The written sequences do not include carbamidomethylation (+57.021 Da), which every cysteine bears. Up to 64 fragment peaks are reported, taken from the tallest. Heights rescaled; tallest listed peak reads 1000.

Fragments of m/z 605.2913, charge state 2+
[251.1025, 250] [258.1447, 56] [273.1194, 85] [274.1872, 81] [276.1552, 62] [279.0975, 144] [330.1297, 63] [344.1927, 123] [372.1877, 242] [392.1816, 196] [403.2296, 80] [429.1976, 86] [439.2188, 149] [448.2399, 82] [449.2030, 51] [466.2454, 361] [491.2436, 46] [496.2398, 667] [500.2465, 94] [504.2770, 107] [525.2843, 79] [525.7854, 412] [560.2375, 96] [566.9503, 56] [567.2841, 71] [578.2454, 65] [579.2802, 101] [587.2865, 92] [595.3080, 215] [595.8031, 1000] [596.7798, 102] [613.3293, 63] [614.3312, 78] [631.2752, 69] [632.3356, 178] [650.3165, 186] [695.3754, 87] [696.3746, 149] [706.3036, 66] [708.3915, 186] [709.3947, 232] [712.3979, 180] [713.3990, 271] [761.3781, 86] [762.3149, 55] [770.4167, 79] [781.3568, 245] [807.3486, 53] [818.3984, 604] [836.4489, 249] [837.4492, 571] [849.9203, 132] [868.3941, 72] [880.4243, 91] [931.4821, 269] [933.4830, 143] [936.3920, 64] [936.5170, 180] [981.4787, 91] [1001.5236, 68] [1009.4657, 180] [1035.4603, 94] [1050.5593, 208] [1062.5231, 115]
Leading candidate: DYLGEQTEVR [near certain, 99%]
Modified residues: none | Chemical formula: C51H80N14O20 | Calculated monoisotopic mass: 1208.5673 Da | Mass error: +0.6 ppm | Bond coverage: 8 of 9 | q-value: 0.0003 | Measured neutral mass: 1208.568 Da | Residues the ladder does not order: D1-Y2
Peak identities: y7 818.3984; y8++ 466.2454; y8 931.4821; a2 251.1025; y6-H2O++ 372.1877; b3 392.1816; y5 632.3356; b2 279.0975; y4 504.2770; precursor-NH3++ 596.7798; b5-H2O 560.2375; b9 1035.4603; y6 761.3781; y2 274.1872; y3 403.2296; y5-H2O 614.3312; b6 706.3036; b5 578.2454; b8 936.3920; b7 807.3486; b4 449.2030
Further peaks fit a co-eluting peptide: AEEVMAMDSVK, 2+, precursor 605.28. Ions: b3 330.1297; b4 429.1976; y4 448.2399; y5 579.2802; b6 631.2752; y6 650.3165; b7 762.3149; y7 781.3568; y8 880.4243; y9 1009.4657

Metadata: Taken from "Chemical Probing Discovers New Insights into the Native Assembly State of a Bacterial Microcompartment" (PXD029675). The analysed material came from Salmonella enterica subsp. enterica serovar Typhimurium str. LT2. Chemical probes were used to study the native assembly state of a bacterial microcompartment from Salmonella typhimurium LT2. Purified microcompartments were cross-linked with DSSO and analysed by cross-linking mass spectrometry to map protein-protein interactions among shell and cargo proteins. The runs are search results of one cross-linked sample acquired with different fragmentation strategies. Recorded for this sample: strain: LT2; treatment: DSSO cross-linker. Digestion: trypsin. MS2 spectra: CID, acquired on Orbitrap Fusion Lumos.